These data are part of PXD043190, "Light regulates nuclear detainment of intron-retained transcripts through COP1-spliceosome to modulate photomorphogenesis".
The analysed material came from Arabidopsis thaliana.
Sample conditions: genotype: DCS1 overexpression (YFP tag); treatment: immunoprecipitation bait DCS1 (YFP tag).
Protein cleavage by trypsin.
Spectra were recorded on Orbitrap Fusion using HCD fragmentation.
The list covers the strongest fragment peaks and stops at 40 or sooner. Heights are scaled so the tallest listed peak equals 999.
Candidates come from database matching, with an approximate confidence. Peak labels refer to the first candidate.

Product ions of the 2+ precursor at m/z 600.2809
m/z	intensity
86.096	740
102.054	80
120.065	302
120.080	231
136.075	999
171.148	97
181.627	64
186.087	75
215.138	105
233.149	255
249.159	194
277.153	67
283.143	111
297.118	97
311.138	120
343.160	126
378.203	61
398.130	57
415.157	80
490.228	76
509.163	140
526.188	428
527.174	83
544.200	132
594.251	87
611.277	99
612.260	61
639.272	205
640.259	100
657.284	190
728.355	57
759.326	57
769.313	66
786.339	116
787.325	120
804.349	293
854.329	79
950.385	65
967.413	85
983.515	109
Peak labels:
immonium L/I	86.096
a1	102.054
y1	120.065
immonium F	120.080
immonium Y	136.075
internal GQ	186.087
y2-H2O	215.138
y2	233.149
internal YI-CO	249.159
internal YI	277.153
internal FY-CO	283.143
b3-H2O	297.118
internal FY	311.138
internal NDI	343.160
y3-H2O	378.203
internal GQND	415.157
internal NDIF	490.228
b5-H2O	526.188
b5-NH3	527.174
b5	544.200
b6-H2O	639.272
b6-NH3	640.259
b6	657.284
b7-H2O	786.339
b7-NH3	787.325
b7	804.349
b8-NH3	950.385
b8	967.413
First choice: EGQNDIFYIT
Est. probability: 99%
Other contenders: -
Mods: none | Precursor error: -2.8 ppm | Neutral mass: 1198.547 Da | Termini: one end was not made by the enzyme | Order not fixed by the main ion series: E1-D5